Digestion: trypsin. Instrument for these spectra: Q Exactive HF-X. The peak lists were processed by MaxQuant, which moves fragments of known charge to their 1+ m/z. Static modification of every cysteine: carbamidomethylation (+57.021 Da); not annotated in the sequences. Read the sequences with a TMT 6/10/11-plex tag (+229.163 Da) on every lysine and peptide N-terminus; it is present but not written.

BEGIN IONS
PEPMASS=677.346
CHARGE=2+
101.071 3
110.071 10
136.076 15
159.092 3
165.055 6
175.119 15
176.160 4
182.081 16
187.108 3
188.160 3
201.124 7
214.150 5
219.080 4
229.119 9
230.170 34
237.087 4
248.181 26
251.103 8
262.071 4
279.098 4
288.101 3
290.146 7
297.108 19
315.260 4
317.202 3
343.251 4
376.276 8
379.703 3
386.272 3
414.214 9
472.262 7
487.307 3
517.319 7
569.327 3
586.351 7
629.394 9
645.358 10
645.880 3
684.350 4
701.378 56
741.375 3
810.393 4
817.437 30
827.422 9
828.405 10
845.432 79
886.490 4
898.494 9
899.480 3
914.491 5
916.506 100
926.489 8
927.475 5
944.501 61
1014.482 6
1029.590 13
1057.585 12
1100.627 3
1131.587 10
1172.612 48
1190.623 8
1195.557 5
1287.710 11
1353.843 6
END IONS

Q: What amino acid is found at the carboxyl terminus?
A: Tyrosine (Y)

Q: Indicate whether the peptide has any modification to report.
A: No modification to report.

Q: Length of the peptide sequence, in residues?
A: Its length is 10 residues.

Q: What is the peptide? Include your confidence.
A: RAEDGSVIDY - high, 99%

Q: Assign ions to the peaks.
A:
182.08 → y1 +Y
297.11 → y2 +D
386.27 → b1 +R
586.35 → b3 +AE
701.38 → b4 +D
379.70 → b5 2+ +G
845.43 → b6 +S
944.50 → b7 +V
1057.59 → b8 +I
1172.61 → b9 +D
279.10 → y2-H2O
569.33 → b3-NH3
684.35 → b4-NH3
741.38 → b5-NH3
827.42 → b6-H2O
828.41 → b6-NH3
414.21 → b6-H2O 2+
926.49 → b7-H2O
927.48 → b7-NH3
817.44 → a6
916.51 → a7
1029.59 → a8
187.11 → int SV
201.12 → int ID-CO
229.12 → int ID
136.08 → Y immonium
230.17 → tag ion

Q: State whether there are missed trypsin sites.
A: Count: 1. Location: after R1.